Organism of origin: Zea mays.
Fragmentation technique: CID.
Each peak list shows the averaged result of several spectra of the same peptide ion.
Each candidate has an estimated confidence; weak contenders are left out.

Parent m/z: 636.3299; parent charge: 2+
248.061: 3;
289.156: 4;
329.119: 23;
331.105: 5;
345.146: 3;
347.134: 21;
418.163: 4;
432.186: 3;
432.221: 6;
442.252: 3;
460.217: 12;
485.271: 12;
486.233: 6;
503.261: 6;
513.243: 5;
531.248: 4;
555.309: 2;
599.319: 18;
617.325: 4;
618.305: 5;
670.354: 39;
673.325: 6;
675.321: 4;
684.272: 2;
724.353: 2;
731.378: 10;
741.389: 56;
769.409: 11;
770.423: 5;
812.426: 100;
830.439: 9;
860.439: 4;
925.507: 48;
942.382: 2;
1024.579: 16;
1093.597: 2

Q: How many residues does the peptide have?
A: The peptide is 13 residues long.

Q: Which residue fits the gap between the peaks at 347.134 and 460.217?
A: Between the peaks lies a gap of 113.083, matching leucine or isoleucine (L/I), for which the residue mass is 113.084.

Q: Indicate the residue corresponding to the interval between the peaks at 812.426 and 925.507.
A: They sit 113.081 apart, and that matches leucine or isoleucine (L/I) (residue mass 113.084).

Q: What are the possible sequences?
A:
1) C[+57.0215]SVIAAANPVGGR (99%)

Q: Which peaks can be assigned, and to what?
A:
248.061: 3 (b2);
289.156: 4 (y3);
329.119: 23 (b3-H2O);
331.105: 5 (?);
345.146: 3 (?);
347.134: 21 (b3);
418.163: 4 (?);
432.186: 3 (?);
432.221: 6 (a4);
442.252: 3 (?);
460.217: 12 (b4);
485.271: 12 (y5);
486.233: 6 (?);
503.261: 6 (a5);
513.243: 5 (b5-H2O);
531.248: 4 (b5);
555.309: 2 (?);
599.319: 18 (y6);
617.325: 4 (?);
618.305: 5 (?);
670.354: 39 (y7);
673.325: 6 (b7);
675.321: 4 (?);
684.272: 2 (?);
724.353: 2 (y8-NH3);
731.378: 10 (?);
741.389: 56 (y8);
769.409: 11 (?);
770.423: 5 (?);
812.426: 100 (y9);
830.439: 9 (?);
860.439: 4 (?);
925.507: 48 (y10);
942.382: 2 (?);
1024.579: 16 (y11);
1093.597: 2 (y12-H2O)

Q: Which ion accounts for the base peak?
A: Peak at m/z 812.426, assigned y9: the last 9 residues (AAANPVGGR), charge 1+.

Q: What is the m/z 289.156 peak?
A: The peak at m/z 289.156 is y3: the last 3 residues (GGR), charge 1+.

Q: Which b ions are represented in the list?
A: b2, b3, b4, b5 and b7.

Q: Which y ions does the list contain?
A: y3, y5, y6, y7, y8, y9, y10 and y11.